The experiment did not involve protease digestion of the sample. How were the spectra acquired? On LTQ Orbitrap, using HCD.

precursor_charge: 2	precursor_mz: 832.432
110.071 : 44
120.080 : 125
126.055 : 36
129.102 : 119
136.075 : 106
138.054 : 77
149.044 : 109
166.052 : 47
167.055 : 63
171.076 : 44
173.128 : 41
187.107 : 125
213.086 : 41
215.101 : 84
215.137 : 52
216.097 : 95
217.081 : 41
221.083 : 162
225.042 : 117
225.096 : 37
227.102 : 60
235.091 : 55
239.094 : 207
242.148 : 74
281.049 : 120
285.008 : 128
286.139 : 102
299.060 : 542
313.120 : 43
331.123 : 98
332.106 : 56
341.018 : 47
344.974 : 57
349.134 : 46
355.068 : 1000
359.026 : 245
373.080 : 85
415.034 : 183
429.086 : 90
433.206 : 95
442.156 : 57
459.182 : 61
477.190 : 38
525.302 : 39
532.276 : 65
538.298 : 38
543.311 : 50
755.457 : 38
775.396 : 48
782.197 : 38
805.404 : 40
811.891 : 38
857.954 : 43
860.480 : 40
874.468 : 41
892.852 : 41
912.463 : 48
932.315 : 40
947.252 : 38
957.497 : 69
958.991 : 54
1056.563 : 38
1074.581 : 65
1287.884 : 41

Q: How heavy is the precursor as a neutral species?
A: By the relation M = (m/z − 1.00728) × 2, M is 1662.849 Da.

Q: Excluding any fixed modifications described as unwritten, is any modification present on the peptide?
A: No, nothing to report.

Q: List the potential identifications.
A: DVAFVKDVTVLQNTD (99%)

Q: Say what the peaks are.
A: 235.091: y2, 349.134: y3, 477.190: y4, 215.101: b2, 286.139: b3, 433.206: b4, 532.276: b5, 775.396: b7, 874.468: b8, 1074.581: b10, 217.081: y2-H2O, 331.123: y3-H2O, 332.106: y3-NH3, 459.182: y4-H2O, 957.497: b9-H2O, 1056.563: b10-H2O, 187.107: a2, 120.080: Imm-F

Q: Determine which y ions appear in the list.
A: y2, y3 and y4.